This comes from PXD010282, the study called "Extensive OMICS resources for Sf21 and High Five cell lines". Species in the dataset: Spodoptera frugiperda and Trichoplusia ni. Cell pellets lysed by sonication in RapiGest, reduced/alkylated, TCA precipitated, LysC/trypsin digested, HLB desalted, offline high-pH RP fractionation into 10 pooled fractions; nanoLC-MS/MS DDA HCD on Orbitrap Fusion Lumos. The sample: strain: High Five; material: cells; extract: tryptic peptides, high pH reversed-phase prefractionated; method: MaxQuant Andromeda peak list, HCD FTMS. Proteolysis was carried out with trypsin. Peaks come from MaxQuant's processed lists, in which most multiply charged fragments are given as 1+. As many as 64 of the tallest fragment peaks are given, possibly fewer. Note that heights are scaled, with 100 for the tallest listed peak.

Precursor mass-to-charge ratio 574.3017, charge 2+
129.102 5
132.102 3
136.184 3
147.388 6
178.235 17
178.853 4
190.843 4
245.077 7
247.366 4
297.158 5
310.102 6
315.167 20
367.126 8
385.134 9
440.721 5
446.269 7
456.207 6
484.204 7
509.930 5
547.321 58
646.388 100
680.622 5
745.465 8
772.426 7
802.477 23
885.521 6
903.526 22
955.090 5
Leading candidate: EDTGVVTLASR (almost certain)
Formula: C47H82N14O19
Intensity explained: 68%
Backbone bonds with an ion: 6 of 10
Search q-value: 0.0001
Organism: Trichoplusia ni
Peak labels:
129.102 5 unassigned
132.102 3 unassigned
136.184 3 unassigned
147.388 6 unassigned
178.235 17 unassigned
178.853 4 unassigned
190.843 4 unassigned
245.077 7 b2
247.366 4 unassigned
297.158 5 unassigned
310.102 6 unassigned
315.167 20 unassigned
367.126 8 unassigned
385.134 9 b4-H2O
440.721 5 unassigned
446.269 7 y4
456.207 6 unassigned
484.204 7 b5-H2O
509.930 5 unassigned
547.321 58 y5
646.388 100 y6
680.622 5 unassigned
745.465 8 y7
772.426 7 unassigned
802.477 23 y8
885.521 6 y9-H2O
903.526 22 y9
955.090 5 unassigned